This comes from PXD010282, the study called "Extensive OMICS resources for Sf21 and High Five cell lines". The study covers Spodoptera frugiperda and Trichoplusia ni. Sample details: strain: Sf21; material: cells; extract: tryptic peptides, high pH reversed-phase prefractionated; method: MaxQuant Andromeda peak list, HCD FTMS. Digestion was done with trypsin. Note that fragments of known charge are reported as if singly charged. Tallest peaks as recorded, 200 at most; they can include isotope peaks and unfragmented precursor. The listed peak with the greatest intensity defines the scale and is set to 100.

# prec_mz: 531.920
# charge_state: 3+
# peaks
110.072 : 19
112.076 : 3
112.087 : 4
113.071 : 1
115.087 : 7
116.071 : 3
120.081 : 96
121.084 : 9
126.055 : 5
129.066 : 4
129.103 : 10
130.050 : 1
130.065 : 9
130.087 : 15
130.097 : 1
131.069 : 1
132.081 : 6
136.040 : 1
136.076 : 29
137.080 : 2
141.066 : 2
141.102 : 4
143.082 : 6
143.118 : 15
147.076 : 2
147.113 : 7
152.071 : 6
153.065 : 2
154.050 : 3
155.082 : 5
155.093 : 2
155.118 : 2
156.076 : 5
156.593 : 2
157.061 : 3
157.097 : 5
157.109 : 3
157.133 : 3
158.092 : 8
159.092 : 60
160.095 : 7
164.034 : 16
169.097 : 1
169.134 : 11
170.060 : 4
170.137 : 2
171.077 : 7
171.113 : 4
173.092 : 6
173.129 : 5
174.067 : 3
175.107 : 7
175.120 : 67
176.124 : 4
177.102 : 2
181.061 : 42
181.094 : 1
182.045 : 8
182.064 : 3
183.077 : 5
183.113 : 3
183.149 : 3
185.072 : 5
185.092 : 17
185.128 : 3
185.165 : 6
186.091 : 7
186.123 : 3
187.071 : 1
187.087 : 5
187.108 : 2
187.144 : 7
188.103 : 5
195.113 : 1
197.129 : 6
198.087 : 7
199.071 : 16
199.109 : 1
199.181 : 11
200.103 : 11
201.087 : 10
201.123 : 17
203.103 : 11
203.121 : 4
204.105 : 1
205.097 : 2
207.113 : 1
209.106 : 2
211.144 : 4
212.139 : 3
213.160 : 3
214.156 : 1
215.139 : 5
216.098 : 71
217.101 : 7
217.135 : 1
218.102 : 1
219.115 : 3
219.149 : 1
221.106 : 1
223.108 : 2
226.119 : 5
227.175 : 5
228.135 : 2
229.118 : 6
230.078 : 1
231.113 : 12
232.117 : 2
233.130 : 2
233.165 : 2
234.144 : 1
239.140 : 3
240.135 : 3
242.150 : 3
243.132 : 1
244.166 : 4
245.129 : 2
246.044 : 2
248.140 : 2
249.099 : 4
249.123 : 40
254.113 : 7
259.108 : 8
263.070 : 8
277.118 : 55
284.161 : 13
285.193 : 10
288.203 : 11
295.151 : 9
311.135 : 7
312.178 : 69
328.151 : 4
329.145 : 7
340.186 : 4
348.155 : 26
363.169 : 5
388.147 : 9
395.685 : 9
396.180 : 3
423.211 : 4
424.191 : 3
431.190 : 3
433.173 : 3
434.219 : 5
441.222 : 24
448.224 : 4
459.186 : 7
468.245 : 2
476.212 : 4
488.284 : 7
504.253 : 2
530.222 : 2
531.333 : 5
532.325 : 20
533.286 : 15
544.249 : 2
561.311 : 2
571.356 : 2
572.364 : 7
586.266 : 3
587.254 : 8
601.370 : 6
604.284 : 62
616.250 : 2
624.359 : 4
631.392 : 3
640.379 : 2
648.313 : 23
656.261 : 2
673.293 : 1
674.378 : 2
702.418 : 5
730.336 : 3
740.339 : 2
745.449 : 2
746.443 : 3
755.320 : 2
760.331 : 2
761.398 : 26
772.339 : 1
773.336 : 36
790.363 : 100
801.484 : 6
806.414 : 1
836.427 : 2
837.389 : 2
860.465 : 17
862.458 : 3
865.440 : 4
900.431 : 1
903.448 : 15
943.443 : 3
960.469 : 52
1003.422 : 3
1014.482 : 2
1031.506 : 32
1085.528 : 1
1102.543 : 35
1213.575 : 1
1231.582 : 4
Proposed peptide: SQFEAAGIWYEHR (confidence 0.99)
Elemental formula: C73H100N20O21
Intensity explained: 60%
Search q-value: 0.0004
Precursor neutral mass: 1592.738 Da
Order taken from the database: S1-Q2
Identified fragments:
790.36: y5
120.08: imm. F
216.10: b2
312.18: y2
175.12: y1
604.28: y4
159.09: imm. W
277.12: internal FE
960.47: y7
249.12: internal FE-CO
773.34: y5-NH3
1102.54: y9
1031.51: y8
136.08: imm. Y
348.16: internal FEA
441.22: y3
110.07: imm. H
199.07: b2-NH3
143.12: internal GI-CO
903.45: y6
200.10: internal AAG
201.09: internal EA
395.69: y5++
121.08: imm. F 13C
295.15: y2-NH3
587.25: y4-NH3
259.11: internal FE-H2O
158.09: y1-NH3
115.09: internal AA-CO
160.10: imm. W 13C
198.09: b2-H2O
329.15: internal EAAG
217.10: b2 13C
173.09: internal EA-CO
143.08: internal AA
188.10: a2
183.08: internal EA-H2O
363.17: b3
176.12: y1 13C
129.07: internal AG
112.09: imm. R-NH3
423.21: y3-H2O
171.11: internal GI
1231.58: y10
476.21: internal QFEA
242.15: internal AGI
424.19: y3-NH3
943.44: y7-NH3
157.11: y1-H2O
137.08: imm. Y 13C
156.59: y2++
616.25: internal WYEH
1014.48: y8-NH3
673.29: b7-H2O
218.10: b2 13C2
1213.58: y10-H2O